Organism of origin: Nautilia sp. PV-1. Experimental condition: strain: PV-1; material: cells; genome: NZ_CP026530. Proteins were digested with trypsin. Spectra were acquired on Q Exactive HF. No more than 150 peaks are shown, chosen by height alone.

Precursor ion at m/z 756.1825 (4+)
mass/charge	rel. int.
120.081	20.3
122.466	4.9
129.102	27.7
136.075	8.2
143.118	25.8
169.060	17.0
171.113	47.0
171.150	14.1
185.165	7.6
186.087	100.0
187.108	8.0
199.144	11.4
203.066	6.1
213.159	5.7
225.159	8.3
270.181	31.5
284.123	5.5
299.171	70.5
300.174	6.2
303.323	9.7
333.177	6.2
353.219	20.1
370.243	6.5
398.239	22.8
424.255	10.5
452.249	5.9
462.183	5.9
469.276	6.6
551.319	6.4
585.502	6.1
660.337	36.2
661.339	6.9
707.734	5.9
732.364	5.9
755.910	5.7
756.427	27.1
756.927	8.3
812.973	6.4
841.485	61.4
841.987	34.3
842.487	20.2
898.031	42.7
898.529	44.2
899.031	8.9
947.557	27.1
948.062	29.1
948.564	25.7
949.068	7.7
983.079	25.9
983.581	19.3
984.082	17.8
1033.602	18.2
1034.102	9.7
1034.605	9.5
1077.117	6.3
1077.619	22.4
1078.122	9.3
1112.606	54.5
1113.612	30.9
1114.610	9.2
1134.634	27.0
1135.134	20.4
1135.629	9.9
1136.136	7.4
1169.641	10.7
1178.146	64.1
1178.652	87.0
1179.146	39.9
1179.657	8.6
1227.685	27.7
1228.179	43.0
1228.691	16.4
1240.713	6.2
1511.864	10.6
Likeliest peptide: ANLVAVVSDSTAVLGLGTLKPVAGKPVMEGK [99%]
Chemical formula: C134H233N35O41S
Monoisotopic mass: 3020.6944 Da
Share of listed intensity explained: 88%
Bonds covered: 19 of 30
Protein: NADP-dependent malic enzyme (NAMH_1202, B9LAD8)
Order not shown by the fragments: A1-N2, G17-L19, P21-K25, P26-M28, E29-K31
Fragment annotation: y3 at 333.177; y6 at 660.337; y11 at 1112.606; y12 at 1240.713; y15 at 1511.864; y16(2+) at 812.973; y17(2+) at 841.485; y18(2+) at 898.031; y19(2+) at 947.557; y20(2+) at 983.079; y21(2+) at 1033.602; y22(2+) at 1077.117; y23(2+) at 1134.634; y24(2+) at 1178.146; y25(2+) at 1227.685; b2 at 186.087; b3 at 299.171; b4 at 398.239; b5 at 469.276; y1-H2O at 129.102; y2-NH3 at 187.108; y24-NH3(2+) at 1169.641; b2-NH3 at 169.060; b5-NH3 at 452.249; b6-NH3 at 551.319; a4 at 370.243; int VA-CO at 143.118; int VA at 171.113; int VV-CO at 171.150; int LV-CO at 185.165; int VV at 199.144; int SD at 203.066; int LV at 213.159; int VAV at 270.181; b3 iso1 at 300.174; y6 iso1 at 661.339; y17(2+) iso1 at 841.987; y17(2+) iso2 at 842.487; y18(2+) iso1 at 898.529; y18(2+) iso2 at 899.031; y19(2+) iso1 at 948.062; y19(2+) iso2 at 948.564; y19(2+) iso3 at 949.068; y20(2+) iso1 at 983.581; y20(2+) iso2 at 984.082; y21(2+) iso1 at 1034.102; y21(2+) iso2 at 1034.605; y11 iso1 at 1113.612; y11 iso2 at 1114.610; y23(2+) iso1 at 1135.134; y23(2+) iso2 at 1135.629; y23(2+) iso3 at 1136.136; y24(2+) iso1 at 1178.652; y24(2+) iso2 at 1179.146; y24(2+) iso3 at 1179.657; y25(2+) iso1 at 1228.179; y25(2+) iso2 at 1228.691